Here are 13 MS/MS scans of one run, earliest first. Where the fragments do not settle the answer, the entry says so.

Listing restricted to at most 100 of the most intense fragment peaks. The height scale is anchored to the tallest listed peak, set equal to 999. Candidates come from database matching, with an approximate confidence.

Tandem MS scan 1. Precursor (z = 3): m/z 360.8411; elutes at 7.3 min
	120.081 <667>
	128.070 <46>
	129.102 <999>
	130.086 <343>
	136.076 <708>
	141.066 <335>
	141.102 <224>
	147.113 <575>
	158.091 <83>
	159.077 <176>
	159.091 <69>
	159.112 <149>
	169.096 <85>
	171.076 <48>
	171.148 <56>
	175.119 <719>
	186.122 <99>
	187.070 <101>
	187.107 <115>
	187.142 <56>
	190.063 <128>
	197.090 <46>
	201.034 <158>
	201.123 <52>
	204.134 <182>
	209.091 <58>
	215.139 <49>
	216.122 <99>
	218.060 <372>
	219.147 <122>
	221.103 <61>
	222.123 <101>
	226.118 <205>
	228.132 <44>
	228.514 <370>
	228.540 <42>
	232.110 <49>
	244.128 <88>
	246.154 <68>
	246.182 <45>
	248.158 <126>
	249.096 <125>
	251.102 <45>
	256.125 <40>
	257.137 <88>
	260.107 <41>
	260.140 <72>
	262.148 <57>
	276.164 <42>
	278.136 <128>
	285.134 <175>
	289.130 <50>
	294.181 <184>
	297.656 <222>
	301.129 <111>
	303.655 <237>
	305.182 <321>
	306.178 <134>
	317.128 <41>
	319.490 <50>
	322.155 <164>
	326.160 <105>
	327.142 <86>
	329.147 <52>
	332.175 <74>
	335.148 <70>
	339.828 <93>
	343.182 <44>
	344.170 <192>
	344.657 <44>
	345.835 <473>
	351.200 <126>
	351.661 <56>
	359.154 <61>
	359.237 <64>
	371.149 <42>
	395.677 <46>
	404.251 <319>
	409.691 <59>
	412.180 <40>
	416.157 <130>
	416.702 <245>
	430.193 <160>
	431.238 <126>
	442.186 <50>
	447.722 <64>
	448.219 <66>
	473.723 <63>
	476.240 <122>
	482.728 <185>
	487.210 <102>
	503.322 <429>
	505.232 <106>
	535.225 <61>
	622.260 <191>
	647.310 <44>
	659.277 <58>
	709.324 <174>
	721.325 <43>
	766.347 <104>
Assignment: ADK(+57.02)DYHFK (65%); else ADKD(+57.02)YHFK (5%); else anything else (30%)
Neutral mass: 1079.501 Da
Identified fragments for the first candidate: 129.10 is y1-H2O | 136.08 is immonium Y | 120.08 is immonium F | 147.11 is y1 | 130.09 is y1-NH3 | 297.66 is y4^2 | 294.18 is y2 | 159.08 is a2 | 709.32 is y5 | 431.24 is y3 | 505.23 is y7^2 | 487.21 is b4 | 187.07 is b2 | 216.12 is y3^2 | 447.72 is y6^2 | 317.13 is b5-NH3^2

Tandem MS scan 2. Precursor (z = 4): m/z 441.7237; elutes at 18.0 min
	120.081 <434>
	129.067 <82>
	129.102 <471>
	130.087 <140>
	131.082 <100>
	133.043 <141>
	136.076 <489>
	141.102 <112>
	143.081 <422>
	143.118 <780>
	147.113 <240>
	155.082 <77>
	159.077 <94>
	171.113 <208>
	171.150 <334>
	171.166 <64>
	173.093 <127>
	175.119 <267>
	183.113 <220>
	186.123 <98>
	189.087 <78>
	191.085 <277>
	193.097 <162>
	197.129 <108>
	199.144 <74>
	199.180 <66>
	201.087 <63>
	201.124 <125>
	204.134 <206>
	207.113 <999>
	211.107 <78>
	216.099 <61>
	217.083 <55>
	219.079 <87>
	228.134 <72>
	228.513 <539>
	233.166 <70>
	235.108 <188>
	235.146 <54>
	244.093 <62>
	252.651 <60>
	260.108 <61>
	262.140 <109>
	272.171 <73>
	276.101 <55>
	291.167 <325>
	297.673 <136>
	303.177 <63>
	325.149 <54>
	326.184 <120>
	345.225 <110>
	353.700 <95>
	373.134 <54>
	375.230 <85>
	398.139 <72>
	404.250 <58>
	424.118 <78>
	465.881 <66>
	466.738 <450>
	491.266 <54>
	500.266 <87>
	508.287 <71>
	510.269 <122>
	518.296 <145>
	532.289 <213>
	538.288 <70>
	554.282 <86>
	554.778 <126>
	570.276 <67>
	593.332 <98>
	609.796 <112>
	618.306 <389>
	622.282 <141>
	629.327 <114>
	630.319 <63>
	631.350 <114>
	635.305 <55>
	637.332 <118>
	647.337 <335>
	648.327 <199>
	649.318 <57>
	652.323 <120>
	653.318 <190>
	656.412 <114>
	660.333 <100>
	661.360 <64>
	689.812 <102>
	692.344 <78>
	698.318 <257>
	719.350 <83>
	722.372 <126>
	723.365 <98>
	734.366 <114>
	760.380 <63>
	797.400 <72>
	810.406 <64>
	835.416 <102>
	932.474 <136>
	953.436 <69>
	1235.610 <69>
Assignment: AVVVC(+57.02)PK(+57.02)DEDYKQR (60%); else AVVVC(+57.02)PKDEDYK(+57.02)QR (5%); else anything else (35%)
Neutral mass: 1762.866 Da
Identified fragments for the first candidate: 143.12 is a2 | 136.08 is immonium Y | 618.31 is y9^2 | 175.12 is y1 | 698.32 is y10^2 | 171.11 is b2 | 133.04 is immonium C(cam) | 297.67 is y4^2 | 609.80 is y9-NH3^2 | 689.81 is y10-NH3^2 | 692.34 is y5-NH3 | 797.40 is y12^2 | 1235.61 is y9 | 953.44 is y7 | 465.88 is y10^3 | 303.18 is y2

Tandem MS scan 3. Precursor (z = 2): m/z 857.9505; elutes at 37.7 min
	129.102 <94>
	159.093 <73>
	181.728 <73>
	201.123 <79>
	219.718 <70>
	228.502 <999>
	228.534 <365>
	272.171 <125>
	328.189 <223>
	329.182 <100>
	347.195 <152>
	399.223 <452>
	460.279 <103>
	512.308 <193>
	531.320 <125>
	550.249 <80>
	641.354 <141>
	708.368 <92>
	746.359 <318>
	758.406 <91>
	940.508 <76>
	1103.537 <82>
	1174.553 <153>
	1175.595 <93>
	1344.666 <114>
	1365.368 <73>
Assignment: VTVAGLAGK(+57.02)DPVQC(+57.02)SR (25%); else VTVAGLAGKD(+57.02)PVQC(+57.02)SR (10%); else anything else (65%)
Neutral mass: 1713.886 Da
Identified fragments for the first candidate: 746.36 is y6 | 1174.55 is y10 | 1344.67 is y12 | 329.18 is internal-TVAG | 708.37 is y13^2 | 1103.54 is y9 | 550.25 is y4 | 201.12 is b2

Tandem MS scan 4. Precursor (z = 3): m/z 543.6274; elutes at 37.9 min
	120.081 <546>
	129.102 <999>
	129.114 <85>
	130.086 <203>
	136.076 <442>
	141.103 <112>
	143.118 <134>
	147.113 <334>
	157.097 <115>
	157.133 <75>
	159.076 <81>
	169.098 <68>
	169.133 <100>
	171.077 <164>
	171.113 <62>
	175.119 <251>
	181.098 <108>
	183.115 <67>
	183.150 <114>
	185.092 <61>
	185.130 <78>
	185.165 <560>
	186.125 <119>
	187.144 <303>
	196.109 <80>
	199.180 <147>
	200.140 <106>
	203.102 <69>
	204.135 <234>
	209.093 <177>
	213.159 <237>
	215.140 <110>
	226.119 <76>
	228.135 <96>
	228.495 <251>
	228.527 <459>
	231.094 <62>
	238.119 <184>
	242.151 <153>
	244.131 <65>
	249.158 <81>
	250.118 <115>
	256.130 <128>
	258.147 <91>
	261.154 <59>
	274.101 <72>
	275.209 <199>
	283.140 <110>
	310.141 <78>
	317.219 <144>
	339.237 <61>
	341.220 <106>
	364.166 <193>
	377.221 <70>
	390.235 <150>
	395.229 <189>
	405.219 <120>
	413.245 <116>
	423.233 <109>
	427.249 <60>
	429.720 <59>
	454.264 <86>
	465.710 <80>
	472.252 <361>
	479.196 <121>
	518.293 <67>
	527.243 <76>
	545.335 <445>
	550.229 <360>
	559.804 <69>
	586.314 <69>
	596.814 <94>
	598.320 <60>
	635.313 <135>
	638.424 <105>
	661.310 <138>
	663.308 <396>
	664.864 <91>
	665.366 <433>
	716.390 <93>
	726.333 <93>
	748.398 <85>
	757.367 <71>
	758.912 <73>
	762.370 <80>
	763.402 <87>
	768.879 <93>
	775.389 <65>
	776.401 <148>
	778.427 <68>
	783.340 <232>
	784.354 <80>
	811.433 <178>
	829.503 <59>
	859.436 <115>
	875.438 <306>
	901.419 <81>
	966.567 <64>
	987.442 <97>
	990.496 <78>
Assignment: DKPLK(+57.02)DVIIADC(+57.02)GK (45%); else DK(+57.02)PLKDVIIADC(+57.02)GK (15%); else (+57.02)-DKPLKDVIIADC(+57.02)GK (5%); else D(+57.02)KPLKDVIIADC(+57.02)GK (5%); else anything else (30%)
Neutral mass: 1627.860 Da
Identified fragments for the first candidate: 129.10 is y1-H2O | 663.31 is y6 | 550.23 is y5 | 147.11 is y1 | 204.14 is y2 | 130.09 is y1-NH3 | 364.17 is y3 | 776.40 is y7 | 479.20 is y4 | 186.13 is y2-H2O | 454.26 is b4 | 990.50 is y9 | 226.12 is b2-H2O | 244.13 is b2 | 966.57 is b8 | 231.09 is y4-H2O^2 | 427.25 is b7^2 | 429.72 is y8-NH3^2

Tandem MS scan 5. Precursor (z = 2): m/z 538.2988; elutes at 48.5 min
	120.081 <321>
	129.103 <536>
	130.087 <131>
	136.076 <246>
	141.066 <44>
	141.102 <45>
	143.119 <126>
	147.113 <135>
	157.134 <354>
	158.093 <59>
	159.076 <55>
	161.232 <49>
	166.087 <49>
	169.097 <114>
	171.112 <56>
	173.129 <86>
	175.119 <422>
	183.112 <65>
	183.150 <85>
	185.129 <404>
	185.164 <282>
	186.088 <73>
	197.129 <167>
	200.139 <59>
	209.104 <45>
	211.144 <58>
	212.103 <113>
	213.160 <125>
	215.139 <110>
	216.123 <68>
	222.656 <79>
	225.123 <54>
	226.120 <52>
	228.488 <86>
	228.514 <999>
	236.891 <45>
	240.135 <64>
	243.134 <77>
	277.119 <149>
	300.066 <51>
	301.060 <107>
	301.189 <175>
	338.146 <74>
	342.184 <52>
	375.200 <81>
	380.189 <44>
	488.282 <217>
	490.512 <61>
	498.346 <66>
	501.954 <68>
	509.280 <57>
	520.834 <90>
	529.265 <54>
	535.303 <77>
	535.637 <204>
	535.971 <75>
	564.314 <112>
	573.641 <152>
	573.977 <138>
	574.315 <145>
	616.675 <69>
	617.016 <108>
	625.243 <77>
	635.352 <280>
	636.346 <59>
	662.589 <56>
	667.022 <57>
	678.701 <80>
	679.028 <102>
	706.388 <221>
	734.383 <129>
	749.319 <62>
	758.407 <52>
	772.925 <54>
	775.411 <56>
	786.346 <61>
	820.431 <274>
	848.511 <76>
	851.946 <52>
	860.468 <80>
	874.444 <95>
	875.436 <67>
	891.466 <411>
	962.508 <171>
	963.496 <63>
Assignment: LAANAFLAQ(+0.98)R (98%)
Monoisotopic mass: 1074.5822 Da; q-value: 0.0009; Protein match: UDP-glucose 6-dehydrogenase (UGDH, O60701); Neutral mass: 1074.583 Da
Identified fragments: 175.12 is y1 | 891.47 is y8 | 185.13 is b2 | 157.13 is a2 | 120.08 is immonium F | 635.35 is y5 | 820.43 is y7 | 706.39 is y6 | 488.28 is y4 | 962.51 is y9 | 874.44 is y8-NH3 | 375.20 is y3 | 158.09 is y1-NH3

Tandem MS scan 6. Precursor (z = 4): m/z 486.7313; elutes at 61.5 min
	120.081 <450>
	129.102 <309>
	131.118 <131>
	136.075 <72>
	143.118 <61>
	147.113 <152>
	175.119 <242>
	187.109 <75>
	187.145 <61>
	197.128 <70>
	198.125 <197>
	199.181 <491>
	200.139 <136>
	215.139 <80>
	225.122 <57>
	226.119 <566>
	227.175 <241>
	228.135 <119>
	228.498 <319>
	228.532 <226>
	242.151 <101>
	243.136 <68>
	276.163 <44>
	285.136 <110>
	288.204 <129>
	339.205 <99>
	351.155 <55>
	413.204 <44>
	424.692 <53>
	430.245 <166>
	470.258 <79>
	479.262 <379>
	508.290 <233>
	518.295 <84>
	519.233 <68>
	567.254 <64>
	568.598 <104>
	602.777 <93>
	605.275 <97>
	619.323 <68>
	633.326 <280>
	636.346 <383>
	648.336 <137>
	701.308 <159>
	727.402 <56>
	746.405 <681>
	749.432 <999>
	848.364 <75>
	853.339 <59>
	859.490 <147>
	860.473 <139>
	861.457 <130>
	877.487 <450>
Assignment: LQFHDVAGDIFHQ(+0.98)QC(+57.02)K (55%); else LQFHDVAGDIFHQQ(+0.98)C(+57.02)K (35%)
Protein match: Glucose-6-phosphate 1-dehydrogenase (G6PD, P11413); Neutral mass: 1942.896 Da
Identified fragments for the first candidate: 120.08 is immonium F | 129.10 is y1-H2O | 701.31 is y5 | 147.11 is y1 | 242.15 is b2 | 602.78 is y10^2 | 519.23 is y13^3 | 567.25 is y9^2 | 225.12 is b2-NH3 | 351.16 is y5^2 | 424.69 is y6^2

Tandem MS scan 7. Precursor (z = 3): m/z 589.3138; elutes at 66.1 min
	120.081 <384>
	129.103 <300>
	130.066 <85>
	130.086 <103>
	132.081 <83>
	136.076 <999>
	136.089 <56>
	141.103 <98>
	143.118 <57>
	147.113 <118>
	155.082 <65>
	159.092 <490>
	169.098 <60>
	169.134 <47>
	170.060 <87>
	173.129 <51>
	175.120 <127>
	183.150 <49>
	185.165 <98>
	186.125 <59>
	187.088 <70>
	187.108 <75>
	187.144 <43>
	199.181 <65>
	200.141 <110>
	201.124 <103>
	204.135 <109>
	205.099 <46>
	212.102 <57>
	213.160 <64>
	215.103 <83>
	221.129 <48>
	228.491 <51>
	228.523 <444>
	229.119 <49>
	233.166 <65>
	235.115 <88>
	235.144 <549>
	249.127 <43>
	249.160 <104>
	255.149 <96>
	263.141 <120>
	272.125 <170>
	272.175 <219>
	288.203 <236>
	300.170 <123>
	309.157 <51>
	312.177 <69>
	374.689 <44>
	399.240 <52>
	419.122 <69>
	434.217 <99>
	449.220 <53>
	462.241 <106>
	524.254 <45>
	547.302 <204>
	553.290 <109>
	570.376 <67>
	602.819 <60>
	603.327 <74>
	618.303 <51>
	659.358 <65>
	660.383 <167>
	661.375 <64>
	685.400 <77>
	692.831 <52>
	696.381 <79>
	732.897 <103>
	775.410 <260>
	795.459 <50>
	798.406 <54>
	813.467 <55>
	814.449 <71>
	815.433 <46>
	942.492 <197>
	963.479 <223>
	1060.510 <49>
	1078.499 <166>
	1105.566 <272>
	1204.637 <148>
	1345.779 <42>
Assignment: YVWLVYEQDRPLK(+57.02) (40%); else YVWLVYEQD(+57.02)RPLK (20%); else anything else (40%)
Neutral mass: 1764.920 Da
Identified fragments for the first candidate: 136.08 is immonium Y | 235.14 is a2 | 159.09 is immonium W | 1105.57 is y8 | 942.49 is y7 | 1204.64 is y9 | 263.14 is b2 | 204.14 is y1 | 553.29 is y8^2 | 685.40 is y5 | 187.11 is y1-NH3 | 570.38 is y4 | 659.36 is y10^2 | 661.38 is b5 | 602.82 is y9^2 | 186.13 is y1-H2O | 813.47 is y6 | 449.22 is b3 | 399.24 is internal-VWL | 795.46 is y6-H2O

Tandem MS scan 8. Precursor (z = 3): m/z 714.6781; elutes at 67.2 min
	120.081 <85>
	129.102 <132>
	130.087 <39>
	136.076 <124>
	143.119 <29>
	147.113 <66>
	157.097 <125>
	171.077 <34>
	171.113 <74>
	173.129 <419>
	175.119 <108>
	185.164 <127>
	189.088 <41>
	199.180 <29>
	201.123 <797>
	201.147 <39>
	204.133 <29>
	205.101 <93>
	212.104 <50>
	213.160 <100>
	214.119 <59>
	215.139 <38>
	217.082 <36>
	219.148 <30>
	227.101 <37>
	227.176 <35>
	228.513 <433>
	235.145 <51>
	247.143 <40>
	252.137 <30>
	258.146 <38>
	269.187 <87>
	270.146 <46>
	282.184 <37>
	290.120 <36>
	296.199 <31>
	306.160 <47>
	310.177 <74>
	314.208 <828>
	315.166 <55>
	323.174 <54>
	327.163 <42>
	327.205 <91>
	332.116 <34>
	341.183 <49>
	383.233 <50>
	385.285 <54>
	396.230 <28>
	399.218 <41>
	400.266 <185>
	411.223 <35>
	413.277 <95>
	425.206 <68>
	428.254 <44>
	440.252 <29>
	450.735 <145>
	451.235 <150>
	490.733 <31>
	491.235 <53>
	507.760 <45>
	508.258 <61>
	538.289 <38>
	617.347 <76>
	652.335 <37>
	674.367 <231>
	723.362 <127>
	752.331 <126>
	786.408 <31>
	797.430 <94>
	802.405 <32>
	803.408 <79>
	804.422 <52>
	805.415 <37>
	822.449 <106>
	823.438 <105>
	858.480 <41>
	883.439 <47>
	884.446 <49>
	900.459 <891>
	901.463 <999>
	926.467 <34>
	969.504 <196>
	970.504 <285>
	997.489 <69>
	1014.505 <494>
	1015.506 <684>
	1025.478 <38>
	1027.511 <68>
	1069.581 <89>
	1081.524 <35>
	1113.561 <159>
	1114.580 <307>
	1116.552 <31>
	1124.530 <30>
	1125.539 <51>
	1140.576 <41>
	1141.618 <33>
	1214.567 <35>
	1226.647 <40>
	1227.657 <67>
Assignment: TMGFC(+57.02)YQILTEPNADPRK via the M+1 peak (40%); else anything else (60%)
Neutral mass: 2141.012 Da (M+1 peak)
Identified fragments: 400.27 is y3 | 129.10 is y1-H2O | 136.08 is immonium Y | 797.43 is y7 | 205.10 is a2 | 120.08 is immonium F | 1027.51 is y9 | 147.11 is y1 | 383.23 is y3-NH3 | 399.22 is y7^2 | 130.09 is y1-NH3 | 258.15 is y4^2 | 290.12 is b3 | 926.47 is y8

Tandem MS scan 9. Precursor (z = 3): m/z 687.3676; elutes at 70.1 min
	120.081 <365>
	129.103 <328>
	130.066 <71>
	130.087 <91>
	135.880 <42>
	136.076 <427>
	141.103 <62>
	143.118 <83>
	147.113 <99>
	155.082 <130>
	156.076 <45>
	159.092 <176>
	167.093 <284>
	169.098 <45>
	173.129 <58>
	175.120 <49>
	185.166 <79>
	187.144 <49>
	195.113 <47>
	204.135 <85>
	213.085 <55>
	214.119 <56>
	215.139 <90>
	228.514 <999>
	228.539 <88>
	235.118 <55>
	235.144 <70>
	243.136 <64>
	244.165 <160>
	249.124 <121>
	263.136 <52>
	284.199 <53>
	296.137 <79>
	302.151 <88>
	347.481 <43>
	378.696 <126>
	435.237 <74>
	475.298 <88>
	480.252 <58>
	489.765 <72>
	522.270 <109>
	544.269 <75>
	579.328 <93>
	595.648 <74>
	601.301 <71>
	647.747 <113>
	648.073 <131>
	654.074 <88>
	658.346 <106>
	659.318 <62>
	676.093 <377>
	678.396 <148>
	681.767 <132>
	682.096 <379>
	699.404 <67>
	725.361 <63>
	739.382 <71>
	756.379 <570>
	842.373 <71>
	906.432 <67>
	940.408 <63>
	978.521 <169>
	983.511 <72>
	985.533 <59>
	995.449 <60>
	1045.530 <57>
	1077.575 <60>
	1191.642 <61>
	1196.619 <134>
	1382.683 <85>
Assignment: H(+57.02)TIAVVWGGVNIPHSPYR (65%); else anything else (35%)
Neutral mass: 2059.081 Da
Identified fragments: 756.38 is y6 | 136.08 is immonium Y | 167.09 is a1 | 159.09 is immonium W | 978.52 is b9 | 678.40 is b6 | 1196.62 is y11 | 378.70 is y6^2 | 522.27 is y4 | 579.33 is b5 | 1382.68 is y12 | 296.14 is b2 | 435.24 is y3 | 983.51 is y8 | 489.77 is b9^2 | 1191.64 is b11 | 1077.58 is b10 | 480.25 is b4 | 214.12 is internal-GGV | 284.20 is internal-IAV | 175.12 is y1

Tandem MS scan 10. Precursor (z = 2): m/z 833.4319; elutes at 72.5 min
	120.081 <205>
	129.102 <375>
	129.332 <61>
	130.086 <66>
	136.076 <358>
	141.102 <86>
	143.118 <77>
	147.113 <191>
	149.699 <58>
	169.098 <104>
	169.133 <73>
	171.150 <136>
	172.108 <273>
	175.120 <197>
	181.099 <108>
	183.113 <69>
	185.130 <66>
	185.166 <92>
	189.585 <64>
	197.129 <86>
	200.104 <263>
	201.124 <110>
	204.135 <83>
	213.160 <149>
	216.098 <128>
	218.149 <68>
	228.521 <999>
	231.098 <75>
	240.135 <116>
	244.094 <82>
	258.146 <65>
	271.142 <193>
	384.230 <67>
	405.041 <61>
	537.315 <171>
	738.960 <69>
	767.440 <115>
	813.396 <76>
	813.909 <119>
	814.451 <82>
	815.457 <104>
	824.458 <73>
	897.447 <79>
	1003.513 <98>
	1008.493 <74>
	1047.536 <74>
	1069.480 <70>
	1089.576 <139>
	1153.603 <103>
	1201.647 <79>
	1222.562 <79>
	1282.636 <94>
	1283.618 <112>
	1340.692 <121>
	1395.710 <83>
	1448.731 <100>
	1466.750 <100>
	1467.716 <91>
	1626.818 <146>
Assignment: (+57.02)-AAALEFLNRFEEAK (35%); else anything else (65%)
Neutral mass: 1664.849 Da
Identified fragments: 129.10 is y1-H2O | 172.11 is a2 | 200.10 is b2 | 120.08 is immonium F | 271.14 is b3 | 147.11 is y1 | 201.12 is y2-NH3 | 1153.60 is y9 | 1448.73 is b12 | 1466.75 is y12 | 1282.64 is y10 | 1395.71 is y11 | 218.15 is y2 | 384.23 is b4 | 130.09 is y1-NH3

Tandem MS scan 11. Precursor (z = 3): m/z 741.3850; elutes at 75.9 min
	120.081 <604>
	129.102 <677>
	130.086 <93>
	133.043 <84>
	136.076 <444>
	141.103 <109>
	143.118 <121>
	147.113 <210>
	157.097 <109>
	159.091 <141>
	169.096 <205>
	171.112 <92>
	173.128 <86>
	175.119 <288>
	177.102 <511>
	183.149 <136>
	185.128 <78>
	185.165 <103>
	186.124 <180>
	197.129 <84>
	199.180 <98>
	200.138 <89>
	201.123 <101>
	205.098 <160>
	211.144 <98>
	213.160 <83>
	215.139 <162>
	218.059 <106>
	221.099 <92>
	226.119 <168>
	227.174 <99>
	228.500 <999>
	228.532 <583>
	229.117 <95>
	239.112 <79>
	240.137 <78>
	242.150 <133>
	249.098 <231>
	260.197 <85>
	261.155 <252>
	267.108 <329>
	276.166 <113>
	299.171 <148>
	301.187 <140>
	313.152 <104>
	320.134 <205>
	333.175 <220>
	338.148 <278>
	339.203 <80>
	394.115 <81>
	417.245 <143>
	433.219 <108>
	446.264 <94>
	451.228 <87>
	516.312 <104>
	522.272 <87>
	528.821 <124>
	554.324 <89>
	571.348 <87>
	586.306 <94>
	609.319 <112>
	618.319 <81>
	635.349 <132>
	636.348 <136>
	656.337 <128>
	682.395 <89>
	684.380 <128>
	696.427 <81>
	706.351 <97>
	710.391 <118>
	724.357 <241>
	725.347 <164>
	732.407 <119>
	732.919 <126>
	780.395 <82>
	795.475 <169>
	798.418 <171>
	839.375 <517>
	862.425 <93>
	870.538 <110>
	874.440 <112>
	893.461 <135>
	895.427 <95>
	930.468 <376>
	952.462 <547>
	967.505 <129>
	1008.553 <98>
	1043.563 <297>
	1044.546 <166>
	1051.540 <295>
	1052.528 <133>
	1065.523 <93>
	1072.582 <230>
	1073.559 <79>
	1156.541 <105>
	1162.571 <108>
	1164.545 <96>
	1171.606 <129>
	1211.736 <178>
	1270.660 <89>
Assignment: GFGDLKSPAGLQVLN(+0.98)DYLADK (99%)
Monoisotopic mass: 2221.1267 Da; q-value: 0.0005; Protein match: Elongation factor 1-beta (EEF1B2, P24534); Neutral mass: 2221.133 Da
Identified fragments: 129.10 is y1-H2O | 120.08 is immonium F | 952.46 is y8 | 839.38 is y7 | 177.10 is a2 | 136.08 is immonium Y | 930.47 is b10 | 1043.56 is b11 | 1051.54 is y9 | 724.36 is y6 | 333.18 is y3 | 147.11 is y1 | 798.42 is b16-H2O^2 | 226.12 is internal-PAG | 205.10 is b2 | 299.17 is internal-GLQ | 242.15 is internal-AGL | 1171.61 is b12 | 609.32 is y5 | 1162.57 is y10-NH3 | 313.15 is internal-SPAG | 706.35 is y6-H2O | 586.31 is b12^2 | 446.26 is y4 | 130.09 is y1-NH3 | 1270.66 is b13 | 522.27 is b11^2 | 618.32 is b6 | 339.20 is internal-PAGL

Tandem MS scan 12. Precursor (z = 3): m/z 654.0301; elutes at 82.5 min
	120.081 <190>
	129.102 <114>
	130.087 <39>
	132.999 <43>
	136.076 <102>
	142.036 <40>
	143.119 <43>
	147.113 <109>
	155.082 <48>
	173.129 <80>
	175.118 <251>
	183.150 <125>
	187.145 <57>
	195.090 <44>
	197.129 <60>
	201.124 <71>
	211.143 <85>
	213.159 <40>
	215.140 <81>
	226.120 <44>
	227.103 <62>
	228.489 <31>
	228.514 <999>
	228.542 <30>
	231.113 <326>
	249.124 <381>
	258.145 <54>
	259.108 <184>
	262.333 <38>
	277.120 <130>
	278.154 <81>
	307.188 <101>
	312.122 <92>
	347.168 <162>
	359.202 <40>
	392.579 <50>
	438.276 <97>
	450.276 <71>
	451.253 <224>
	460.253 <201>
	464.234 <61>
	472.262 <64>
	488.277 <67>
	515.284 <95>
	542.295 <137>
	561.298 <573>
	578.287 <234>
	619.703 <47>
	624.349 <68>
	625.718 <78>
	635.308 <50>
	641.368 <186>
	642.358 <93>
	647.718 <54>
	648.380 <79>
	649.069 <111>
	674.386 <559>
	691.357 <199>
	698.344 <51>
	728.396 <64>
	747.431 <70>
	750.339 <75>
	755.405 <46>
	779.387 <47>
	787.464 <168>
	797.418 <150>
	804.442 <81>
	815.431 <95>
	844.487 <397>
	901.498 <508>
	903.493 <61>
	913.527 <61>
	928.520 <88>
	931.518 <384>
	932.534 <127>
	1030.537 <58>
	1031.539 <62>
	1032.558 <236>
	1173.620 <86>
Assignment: AGK(+57.02)DLVSSLTSGLLTIGDR (40%); else AGKD(+57.02)LVSSLTSGLLTIGDR (15%); else (+57.02)-AGKDLVSSLTSGLLTIGDR (10%); else anything else (35%)
Neutral mass: 1959.068 Da
Identified fragments for the first candidate: 561.30 is y5 | 674.39 is y6 | 844.49 is y8 | 931.52 is y9 | 175.12 is y1 | 1032.56 is y10 | 460.25 is y4 | 641.37 is b6 | 787.46 is y7 | 347.17 is y3 | 797.42 is b8-H2O | 542.30 is b5 | 815.43 is b8 | 515.28 is b10^2 | 928.52 is b9 | 1173.62 is b12 | 728.40 is b7 | 913.53 is y9-H2O | 258.15 is internal-SGL

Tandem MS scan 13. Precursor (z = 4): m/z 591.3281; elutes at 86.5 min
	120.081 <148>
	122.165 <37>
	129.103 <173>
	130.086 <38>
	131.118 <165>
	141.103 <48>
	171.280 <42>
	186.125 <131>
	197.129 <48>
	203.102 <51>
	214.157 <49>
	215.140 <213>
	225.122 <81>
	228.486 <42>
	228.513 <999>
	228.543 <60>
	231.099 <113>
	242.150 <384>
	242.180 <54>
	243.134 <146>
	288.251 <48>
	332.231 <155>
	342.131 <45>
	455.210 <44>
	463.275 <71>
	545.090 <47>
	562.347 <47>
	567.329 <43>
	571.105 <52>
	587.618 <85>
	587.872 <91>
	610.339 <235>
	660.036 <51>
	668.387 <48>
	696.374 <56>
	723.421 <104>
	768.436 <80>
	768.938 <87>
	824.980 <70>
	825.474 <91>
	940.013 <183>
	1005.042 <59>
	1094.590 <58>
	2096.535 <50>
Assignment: LQLETEIEALKEELLFMK(+57.02)K (70%); else anything else (30%)
Neutral mass: 2361.283 Da
Identified fragments: 242.15 is b2 | 610.34 is y4 | 940.01 is y15^2 | 129.10 is y1-H2O | 332.23 is y2 | 120.08 is immonium F | 723.42 is y5 | 825.47 is y13^2 isotope | 768.94 is y12^2 isotope | 225.12 is b2-NH3 | 768.44 is y12^2 | 463.28 is y3 | 824.98 is y13^2 | 1094.59 is y8 | 214.16 is a2 | 668.39 is y10^2 | 130.09 is y1-NH3

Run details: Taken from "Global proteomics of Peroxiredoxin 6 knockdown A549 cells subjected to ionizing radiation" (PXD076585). The biological material was derived from Homo sapiens. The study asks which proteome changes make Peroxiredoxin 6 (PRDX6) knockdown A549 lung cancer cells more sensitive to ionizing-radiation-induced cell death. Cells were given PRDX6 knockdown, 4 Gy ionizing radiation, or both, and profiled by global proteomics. Sample conditions: strain: A549; material: cells. The proteins were cleaved with trypsin. MS2 spectra: HCD, acquired on Orbitrap Exploris 480.